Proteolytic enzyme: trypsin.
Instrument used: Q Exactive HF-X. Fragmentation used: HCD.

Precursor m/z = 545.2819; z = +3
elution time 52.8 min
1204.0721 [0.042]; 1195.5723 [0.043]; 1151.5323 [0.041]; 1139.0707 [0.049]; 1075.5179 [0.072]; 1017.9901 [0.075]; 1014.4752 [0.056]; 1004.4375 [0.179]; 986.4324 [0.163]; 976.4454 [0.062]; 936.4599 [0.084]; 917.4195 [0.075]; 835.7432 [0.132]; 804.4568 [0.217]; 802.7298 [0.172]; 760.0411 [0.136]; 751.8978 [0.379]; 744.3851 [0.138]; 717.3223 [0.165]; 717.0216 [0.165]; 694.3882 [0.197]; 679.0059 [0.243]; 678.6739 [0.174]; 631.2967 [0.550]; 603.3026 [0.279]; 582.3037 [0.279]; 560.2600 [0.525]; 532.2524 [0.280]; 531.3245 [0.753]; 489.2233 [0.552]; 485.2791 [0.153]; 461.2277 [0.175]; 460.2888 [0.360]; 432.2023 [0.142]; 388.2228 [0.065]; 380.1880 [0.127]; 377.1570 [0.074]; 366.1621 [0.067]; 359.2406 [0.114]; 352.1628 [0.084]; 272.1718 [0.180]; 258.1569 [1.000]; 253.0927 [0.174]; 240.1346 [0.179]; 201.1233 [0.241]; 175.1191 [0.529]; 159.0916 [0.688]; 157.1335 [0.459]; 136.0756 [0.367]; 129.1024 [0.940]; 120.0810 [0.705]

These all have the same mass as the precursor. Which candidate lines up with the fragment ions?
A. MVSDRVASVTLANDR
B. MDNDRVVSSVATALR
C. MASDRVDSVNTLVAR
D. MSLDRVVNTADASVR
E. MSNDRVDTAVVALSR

Answer: B

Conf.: 99%
Labelled peaks: y1 = 175.1191; y3 = 359.2406; b6 2+ = 366.1621; y4 = 460.2888; y5 = 531.3245; y13 2+ = 694.3882; y14 2+ = 751.8978; y8 = 804.4568; b8 = 917.4195; b9-H2O = 986.4324; b9 = 1004.4375